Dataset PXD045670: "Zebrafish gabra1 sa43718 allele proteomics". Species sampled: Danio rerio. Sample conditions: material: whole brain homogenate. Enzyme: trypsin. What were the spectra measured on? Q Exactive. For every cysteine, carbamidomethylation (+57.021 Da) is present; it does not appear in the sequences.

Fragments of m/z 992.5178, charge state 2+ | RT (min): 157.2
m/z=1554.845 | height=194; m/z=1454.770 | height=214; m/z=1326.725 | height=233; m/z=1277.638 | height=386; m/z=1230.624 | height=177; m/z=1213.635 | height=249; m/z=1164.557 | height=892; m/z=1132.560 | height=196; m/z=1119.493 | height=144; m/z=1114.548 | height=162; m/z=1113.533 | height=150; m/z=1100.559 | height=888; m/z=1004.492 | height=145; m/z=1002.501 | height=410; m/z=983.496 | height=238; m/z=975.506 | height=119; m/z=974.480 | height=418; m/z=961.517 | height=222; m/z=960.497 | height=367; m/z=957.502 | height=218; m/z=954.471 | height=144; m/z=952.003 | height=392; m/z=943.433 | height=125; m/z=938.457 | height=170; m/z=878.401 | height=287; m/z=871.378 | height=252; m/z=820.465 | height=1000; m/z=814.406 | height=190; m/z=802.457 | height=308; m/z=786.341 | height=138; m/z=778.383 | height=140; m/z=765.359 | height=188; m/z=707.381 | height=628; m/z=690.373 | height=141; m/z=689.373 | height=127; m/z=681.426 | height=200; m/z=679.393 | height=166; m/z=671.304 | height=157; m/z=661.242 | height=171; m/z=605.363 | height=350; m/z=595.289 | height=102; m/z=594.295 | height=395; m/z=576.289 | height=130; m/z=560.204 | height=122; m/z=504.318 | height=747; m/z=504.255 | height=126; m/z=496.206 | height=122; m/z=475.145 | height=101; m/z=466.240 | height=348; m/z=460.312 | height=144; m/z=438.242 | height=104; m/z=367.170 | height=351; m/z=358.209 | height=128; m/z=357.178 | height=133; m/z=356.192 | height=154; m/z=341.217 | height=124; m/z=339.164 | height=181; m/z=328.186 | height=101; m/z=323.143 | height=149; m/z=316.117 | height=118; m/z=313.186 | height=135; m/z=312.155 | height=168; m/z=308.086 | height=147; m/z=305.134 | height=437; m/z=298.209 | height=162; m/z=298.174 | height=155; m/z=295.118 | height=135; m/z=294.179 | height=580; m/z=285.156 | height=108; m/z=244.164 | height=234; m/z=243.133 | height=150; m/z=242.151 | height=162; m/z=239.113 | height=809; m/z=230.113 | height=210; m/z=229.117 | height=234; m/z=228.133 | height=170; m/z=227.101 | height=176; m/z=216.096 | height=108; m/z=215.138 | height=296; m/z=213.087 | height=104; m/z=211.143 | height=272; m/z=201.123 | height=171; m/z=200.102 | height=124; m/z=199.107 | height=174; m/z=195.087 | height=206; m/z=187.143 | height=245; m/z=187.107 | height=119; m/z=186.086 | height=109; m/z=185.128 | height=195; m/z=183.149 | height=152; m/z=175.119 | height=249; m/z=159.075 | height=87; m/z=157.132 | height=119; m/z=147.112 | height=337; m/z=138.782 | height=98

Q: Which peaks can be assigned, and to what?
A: 147.112 = y1+ +K, 294.179 = y2+ +F, 504.318 = y4+ +PL, 605.363 = y5+ +T, 938.457 = y8+ +M[Oxidation]GE, 1164.557 = y10+ +PE, 1277.638 = y11+ +L, 239.113 = b2+ +HT, 367.170 = b3+ +Q, 466.240 = b4+ +V, 594.295 = b5+ +Q, 707.381 = b6+ +I, 820.465 = b7+ +L, 1100.559 = y10-CH4SO+, 1213.635 = y11-CH4SO+, 1326.725 = y12-CH4SO+, 576.289 = b5-H2O+, 689.373 = b6-H2O+, 802.457 = b7-H2O+, 438.242 = a4+, 983.496 = p-H2O++, 341.217 = internal-VQI, 356.192 = internal-QVQ, 358.209 = internal-PLF, 560.204 = internal-PEM[Oxidation]GE, 661.242 = internal-PEM[Oxidation]GET

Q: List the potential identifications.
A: HTQVQILPEM[Oxidation]GETPLFK [very high]

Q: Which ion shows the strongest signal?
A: m/z: 820.465 | Ion: b7+ | Description: the first 7 residues (HTQVQIL), charge 1+

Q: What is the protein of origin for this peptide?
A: Gelsolin (gsna, A0A8M9P366), residues 322 to 338.